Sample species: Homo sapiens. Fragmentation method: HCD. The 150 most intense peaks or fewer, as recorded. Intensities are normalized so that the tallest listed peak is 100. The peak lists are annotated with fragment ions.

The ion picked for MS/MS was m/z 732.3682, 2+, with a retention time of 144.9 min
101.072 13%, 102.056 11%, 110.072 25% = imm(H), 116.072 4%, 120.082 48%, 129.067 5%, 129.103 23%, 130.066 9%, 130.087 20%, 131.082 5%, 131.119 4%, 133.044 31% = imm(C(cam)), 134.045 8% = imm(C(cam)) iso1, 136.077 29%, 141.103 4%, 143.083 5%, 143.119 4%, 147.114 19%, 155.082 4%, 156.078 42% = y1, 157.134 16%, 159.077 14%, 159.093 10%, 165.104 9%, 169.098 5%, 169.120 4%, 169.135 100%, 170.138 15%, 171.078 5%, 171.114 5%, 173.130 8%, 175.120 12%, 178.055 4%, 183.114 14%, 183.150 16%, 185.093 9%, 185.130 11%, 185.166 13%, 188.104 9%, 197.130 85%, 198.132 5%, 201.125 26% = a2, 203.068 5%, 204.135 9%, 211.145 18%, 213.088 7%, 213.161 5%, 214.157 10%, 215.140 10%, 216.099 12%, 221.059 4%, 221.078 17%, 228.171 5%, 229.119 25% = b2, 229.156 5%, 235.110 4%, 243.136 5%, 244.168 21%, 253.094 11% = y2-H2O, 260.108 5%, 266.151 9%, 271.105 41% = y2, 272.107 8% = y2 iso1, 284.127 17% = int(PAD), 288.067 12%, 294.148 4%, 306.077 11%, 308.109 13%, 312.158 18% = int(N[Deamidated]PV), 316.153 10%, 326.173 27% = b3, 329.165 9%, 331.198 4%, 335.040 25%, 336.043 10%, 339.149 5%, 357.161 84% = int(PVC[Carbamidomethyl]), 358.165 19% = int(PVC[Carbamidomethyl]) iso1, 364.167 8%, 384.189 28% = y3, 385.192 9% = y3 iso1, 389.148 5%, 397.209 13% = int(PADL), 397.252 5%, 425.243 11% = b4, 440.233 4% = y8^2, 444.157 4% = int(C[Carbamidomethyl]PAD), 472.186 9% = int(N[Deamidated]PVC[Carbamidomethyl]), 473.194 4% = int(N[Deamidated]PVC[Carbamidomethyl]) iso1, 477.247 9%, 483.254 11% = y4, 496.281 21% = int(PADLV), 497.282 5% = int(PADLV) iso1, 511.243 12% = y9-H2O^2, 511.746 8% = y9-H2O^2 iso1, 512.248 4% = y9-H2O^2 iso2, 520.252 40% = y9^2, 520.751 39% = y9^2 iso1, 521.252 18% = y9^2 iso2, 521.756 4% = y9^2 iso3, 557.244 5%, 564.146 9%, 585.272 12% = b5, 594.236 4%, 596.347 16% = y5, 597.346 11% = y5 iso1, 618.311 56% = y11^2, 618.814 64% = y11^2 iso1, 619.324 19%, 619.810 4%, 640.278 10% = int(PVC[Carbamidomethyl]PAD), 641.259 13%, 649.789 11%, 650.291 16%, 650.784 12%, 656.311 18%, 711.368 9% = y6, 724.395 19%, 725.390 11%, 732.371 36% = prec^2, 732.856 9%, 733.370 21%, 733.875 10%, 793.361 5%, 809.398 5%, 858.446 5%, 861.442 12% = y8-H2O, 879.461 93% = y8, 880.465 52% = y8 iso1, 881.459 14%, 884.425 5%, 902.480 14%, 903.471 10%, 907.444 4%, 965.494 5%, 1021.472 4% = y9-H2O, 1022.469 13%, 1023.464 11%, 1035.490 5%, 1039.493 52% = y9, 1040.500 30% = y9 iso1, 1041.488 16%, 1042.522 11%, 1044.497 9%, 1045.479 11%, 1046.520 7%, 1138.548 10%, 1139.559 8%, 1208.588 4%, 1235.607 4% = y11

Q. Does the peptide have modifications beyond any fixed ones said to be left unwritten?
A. Yes. Mods: deamidation on N2 and carbamidomethylation on C5.

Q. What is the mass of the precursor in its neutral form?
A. A neutral mass of 1462.722 Da follows from (m/z − 1.00728) × 2.

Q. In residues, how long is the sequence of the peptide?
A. 13 residues.

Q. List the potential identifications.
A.
#1 IN[Deamidated]PVC[Carbamidomethyl]PADLVIDH (99%)

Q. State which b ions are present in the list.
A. b2, b3, b4 and b5.

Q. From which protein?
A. Cytoplasmic aconitate hydratase (ACO1, P21399), residues 114 to 126.

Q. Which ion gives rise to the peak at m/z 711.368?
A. m/z 711.368 is identified as y6, representing the last 6 residues (DLVIDH), charge 1+.

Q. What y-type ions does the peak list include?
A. y1, y2, y3, y4, y5, y6, y8, y9 and y11.